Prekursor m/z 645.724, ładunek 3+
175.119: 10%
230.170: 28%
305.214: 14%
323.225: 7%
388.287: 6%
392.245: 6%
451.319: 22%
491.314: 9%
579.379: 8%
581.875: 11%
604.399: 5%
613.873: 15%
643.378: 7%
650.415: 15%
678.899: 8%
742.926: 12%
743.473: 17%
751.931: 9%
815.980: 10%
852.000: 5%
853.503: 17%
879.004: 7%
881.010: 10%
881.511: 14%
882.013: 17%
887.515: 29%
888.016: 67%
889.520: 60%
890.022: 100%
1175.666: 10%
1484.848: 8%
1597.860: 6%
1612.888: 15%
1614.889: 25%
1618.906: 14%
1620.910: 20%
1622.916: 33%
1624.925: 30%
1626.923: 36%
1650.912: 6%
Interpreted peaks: y(1) (451.319), y(2) (579.379), y(3) (650.415), y(8) (1175.666), b(1) (392.245), b(2) (491.314), b(3) (604.399), b(9)^2+ (643.378), b(10)^2+ (678.899), b(11) (1484.848), b(11)^2+ (742.926), b(4)-NH3 (743.473), tag ion (305.214)
Proposed sequence: (+304.21)-SVIRPATQQAQK(+304.21) - firm
Mods: a TMTpro tag on the N-terminus and a TMTpro tag on K12 | Backbone bonds with an ion: 7 of 11 | Neutral mass: 1934.150 Da

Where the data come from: Sample: Homo sapiens. Proteins were proteolysed with trypsin. Acquired on Orbitrap Exploris 480 with HCD.